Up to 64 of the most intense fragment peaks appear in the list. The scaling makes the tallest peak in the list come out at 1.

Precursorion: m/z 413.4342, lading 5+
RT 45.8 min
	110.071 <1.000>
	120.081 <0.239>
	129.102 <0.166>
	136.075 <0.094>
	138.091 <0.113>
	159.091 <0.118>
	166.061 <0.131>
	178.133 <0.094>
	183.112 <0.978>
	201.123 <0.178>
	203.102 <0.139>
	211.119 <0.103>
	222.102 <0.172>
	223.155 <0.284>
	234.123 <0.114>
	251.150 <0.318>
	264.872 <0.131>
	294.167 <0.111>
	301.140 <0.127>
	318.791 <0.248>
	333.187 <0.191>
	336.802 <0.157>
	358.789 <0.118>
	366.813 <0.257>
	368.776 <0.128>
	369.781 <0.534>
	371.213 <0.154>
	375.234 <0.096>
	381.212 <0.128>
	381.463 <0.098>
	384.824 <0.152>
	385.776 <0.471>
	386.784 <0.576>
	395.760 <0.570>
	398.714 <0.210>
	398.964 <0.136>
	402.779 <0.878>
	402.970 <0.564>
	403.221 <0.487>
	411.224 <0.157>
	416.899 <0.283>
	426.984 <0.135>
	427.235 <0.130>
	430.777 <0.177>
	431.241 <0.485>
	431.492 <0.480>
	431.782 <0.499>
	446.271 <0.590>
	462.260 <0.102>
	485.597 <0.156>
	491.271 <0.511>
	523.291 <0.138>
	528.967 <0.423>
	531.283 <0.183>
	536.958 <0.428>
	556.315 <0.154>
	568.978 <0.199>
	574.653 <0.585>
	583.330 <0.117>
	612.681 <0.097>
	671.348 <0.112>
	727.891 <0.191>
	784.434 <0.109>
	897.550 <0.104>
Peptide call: EVLHLLRYRNWHARSL, probable, 90%
Modifications: none
Molecular formula: C94H147N31O22
Theoretical neutral mass: 2062.1337 Da
Matched intensity: 24%
Bonds covered: 6 of 15
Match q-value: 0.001
Source protein: Calsyntenin-1 (CLSTN1, O94985)
Position in protein: 770-785
Taxon: Homo sapiens
Observed mass: 2062.135 Da
Annotated peaks: y3 at 375.234; y4 at 446.271; y5 at 583.330; y11^3 at 491.271; y12^3 at 528.967; y13^3 at 574.653; y10-NH3^2 at 671.348; y11-NH3^2 at 727.891; y12-NH3^2 at 784.434; a2 at 201.123; immonium H at 110.071; immonium Y at 136.075; immonium W at 159.091

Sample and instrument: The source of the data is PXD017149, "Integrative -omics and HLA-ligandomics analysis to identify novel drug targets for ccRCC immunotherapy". Origin (species): Homo sapiens. Sample conditions: material: tumor tissue; clinical group: clear cell renal cell carcinoma; extract: HLA class II peptides (Tü39 and L243 immunoprecipitation). Protease digestion: not performed. Instrument: LTQ Orbitrap, HCD.